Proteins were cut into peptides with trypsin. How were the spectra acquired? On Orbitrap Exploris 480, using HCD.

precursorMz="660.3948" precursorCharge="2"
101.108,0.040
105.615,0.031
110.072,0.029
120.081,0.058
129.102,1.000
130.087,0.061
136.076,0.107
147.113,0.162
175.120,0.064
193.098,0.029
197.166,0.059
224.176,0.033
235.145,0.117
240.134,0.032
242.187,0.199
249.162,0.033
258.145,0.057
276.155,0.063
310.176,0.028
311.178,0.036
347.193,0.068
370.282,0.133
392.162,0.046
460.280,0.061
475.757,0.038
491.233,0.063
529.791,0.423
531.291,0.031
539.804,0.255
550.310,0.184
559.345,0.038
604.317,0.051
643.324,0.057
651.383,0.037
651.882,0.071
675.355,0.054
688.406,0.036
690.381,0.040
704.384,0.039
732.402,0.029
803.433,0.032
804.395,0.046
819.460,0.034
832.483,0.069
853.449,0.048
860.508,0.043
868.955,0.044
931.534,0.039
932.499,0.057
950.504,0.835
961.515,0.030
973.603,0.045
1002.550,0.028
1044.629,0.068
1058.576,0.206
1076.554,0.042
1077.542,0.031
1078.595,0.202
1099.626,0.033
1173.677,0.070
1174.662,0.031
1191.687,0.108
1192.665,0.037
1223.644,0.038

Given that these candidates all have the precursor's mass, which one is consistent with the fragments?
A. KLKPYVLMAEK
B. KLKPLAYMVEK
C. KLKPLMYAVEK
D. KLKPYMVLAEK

Candidate D.

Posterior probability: 99%
Identified fragments:
y1-H2O+: 129.102
y8+: 950.504
y9++: 539.804
y9+: 1078.595
b2+: 242.187
y1+: 147.113
b3+: 370.282
y10+: 1191.687
immonium Y: 136.076
p-NH3++: 651.882
b10+: 1173.677
b9+: 1044.629
y3+: 347.193
internal PYMV: 491.233
y2+: 276.155
y1-NH3+: 130.087
y4+: 460.280
y8-H2O+: 932.499
y2-H2O+: 258.145
internal PYMVLA: 675.355
internal PYMVL: 604.317
y7+: 853.449
internal PYM: 392.162
b8+: 973.603
b7+: 860.508
a1+: 101.108
y6+: 690.381
y8++: 475.757
y5+: 559.345
p-H2O++: 651.383
b2-H2O+: 224.176
y9-NH3++: 531.291
y10-NH3+: 1174.662